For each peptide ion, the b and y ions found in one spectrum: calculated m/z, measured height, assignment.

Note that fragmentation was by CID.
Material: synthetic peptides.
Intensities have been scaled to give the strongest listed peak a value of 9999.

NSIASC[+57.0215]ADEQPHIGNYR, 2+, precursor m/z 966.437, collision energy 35
> 315.1663:279 "b3+"
> 338.1823:215 "y2+"
> 386.2034:164 "b4+"
> 452.2252:197 "y3+"
> 473.2354:93 "b5+"
> 509.2467:3930 "y4+"
> 557.2755:58 "y9++"
> 622.3307:1366 "y5+"
> 633.2661:125 "b6+"
> 650.3074:48 "y11++"
> 704.3032:96 "b7+"
> 712.3171:31 "b13++"
> 730.3228:344 "y12++"
> 759.3896:674 "y6+"
> 773.8388:1067 "y13++"
> 809.3574:1344 "y14++"
> 819.3301:815 "b8+"
> 856.4424:9999 "y7+"
> 865.8994:921 "y15++"
> 879.3810:31 "b16++"
> 909.4154:465 "y16++"
> 948.3727:949 "b9+"
> 984.5010:1492 "y8+"
> 1076.4313:886 "b10+"
> 1113.5436:3056 "y9+"
> 1173.4841:46 "b11+"
> 1228.5706:1283 "y10+"
> 1299.6077:1005 "y11+"
> 1310.5430:1051 "b12+"
> 1423.6271:2566 "b13+"
> 1459.6383:620 "y12+"
> 1480.6486:200 "b14+"
> 1546.6703:932 "y13+"
> 1594.6914:207 "b15+"
> 1617.7074:709 "y14+"
> 1730.7915:64 "y15+"
> 1757.7548:247 "b16+"

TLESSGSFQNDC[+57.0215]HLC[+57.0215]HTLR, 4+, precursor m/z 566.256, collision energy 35
> 175.1190:31 "y1+"
> 176.1080:2 "y4+++"
> 195.1290:11 "y3++"
> 215.1390:1384 "b2+"
> 229.4516:10 "y5+++"
> 267.1463:10 "y6+++"
> 288.2030:11 "y2+"
> 344.1816:322 "b3+"
> 366.1761:45 "y8+++"
> 389.2507:61 "y3+"
> 400.2158:65 "y6++"
> 404.5185:45 "y9+++"
> 431.2137:144 "b4+"
> 442.5328:84 "y10+++"
> 468.7452:79 "y7++"
> 485.2190:254 "y11+++"
> 518.2457:172 "b5+"
> 526.3096:95 "y4+"
> 534.2418:523 "y12+++"
> 575.2672:27 "b6+"
> 606.2740:455 "y9++"
> 611.2703:762 "y15+++"
> 625.2579:54 "b16+++"
> 640.2809:2600 "y16+++"
> 662.2991:121 "b7+"
> 663.2955:1072 "y10++"
> 683.2952:9999 "y17+++"
> 686.3403:97 "y5+"
> 720.9898:343 "y18+++"
> 727.3248:955 "y11++"
> 732.2964:38 "b13++"
> 799.4243:11 "y6+"
> 800.8590:594 "y12++"
> 809.3676:24 "b8+"
> 844.3750:206 "y13++"
> 868.8538:9 "b15++"
> 872.8857:306 "y14++"
> 916.4018:441 "y15++"
> 936.4832:10 "y7+"
> 937.3832:25 "b16++"
> 937.4261:25 "b9+"
> 959.9178:86 "y16++"
> 987.9071:14 "b17++"
> 1024.4391:1 "y17++"
> 1044.4491:5 "b18++"
> 1051.4691:3 "b10+"
> 1096.5139:9 "y8+"
> 1166.4960:7 "b11+"
> 1211.5408:3 "y9+"

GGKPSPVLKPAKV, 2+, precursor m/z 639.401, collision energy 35
> 243.1452:526 "b3+"
> 246.1812:337 "y2+"
> 312.1792:100 "b7++"
> 317.2183:120 "y3+"
> 328.2287:84 "y6++"
> 340.1979:277 "b4+"
> 368.7213:47 "b8++"
> 414.2711:2280 "y4+"
> 426.2893:578 "y8++"
> 427.2299:894 "b5+"
> 469.8053:133 "y9++"
> 481.2951:19 "b10++"
> 516.8137:312 "b11++"
> 518.3317:878 "y10++"
> 524.2827:514 "b6+"
> 542.3661:1174 "y5+"
> 580.8611:5395 "b12++"
> 582.3792:1678 "y11++"
> 610.8899:1027 "y12++"
> 623.3511:848 "b7+"
> 655.4501:502 "y6+"
> 736.4352:1072 "b8+"
> 754.5186:196 "y7+"
> 851.5713:2734 "y8+"
> 864.5302:3259 "b9+"
> 938.6033:612 "y9+"
> 961.5829:91 "b10+"
> 1032.6200:694 "b11+"
> 1035.6561:9999 "y10+"
> 1163.7511:13 "y11+"